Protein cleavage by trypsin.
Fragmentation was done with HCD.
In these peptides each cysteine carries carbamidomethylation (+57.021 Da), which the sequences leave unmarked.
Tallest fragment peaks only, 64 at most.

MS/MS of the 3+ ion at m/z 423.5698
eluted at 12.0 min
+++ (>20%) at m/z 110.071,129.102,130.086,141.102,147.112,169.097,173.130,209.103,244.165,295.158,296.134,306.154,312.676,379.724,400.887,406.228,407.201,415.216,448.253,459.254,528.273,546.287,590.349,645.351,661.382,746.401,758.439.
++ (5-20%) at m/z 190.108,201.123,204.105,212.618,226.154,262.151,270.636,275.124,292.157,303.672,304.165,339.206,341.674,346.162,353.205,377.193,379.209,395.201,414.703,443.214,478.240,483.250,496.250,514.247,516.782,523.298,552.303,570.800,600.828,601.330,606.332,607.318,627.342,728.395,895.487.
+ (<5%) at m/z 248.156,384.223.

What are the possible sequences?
{"KSAHVTVSGGTPK": "secure, 99%"}

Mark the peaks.
147.112 = y(1), 244.165 = y(2), 459.254 = y(5), 546.287 = y(6), 645.351 = y(7), 746.401 = y(8), 570.800 = y(12)^2, 212.618 = b(4)^2, 523.298 = b(5), 262.151 = b(5)^2, 312.676 = b(6)^2, 129.102 = y(1)-H2O, 130.086 = y(1)-NH3, 226.154 = y(2)-H2O, 384.223 = y(4)-H2O, 528.273 = y(6)-H2O, 627.342 = y(7)-H2O, 728.395 = y(8)-H2O, 483.250 = y(10)-NH3^2, 407.201 = b(4)-NH3, 204.105 = b(4)-NH3^2, 606.332 = b(6)-H2O, 607.318 = b(6)-NH3, 303.672 = b(6)-H2O^2, 304.165 = b(6)-NH3^2, 353.205 = b(7)-H2O^2, 201.123 = internal-VT, 209.103 = internal-AH, 296.134 = internal-SAH, 395.201 = internal-SAHV, 110.071 = Imm-H

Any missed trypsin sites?
Yes; the enzyme missed 1, after K1.

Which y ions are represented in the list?
y1, y2, y5, y6, y7, y8 and y12.

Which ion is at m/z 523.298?
m/z 523.298: b(5), the first 5 residues (KSAHV), charge 1+.

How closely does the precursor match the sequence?
The deviation from the calculated m/z of 423.5701 is -0.7 ppm.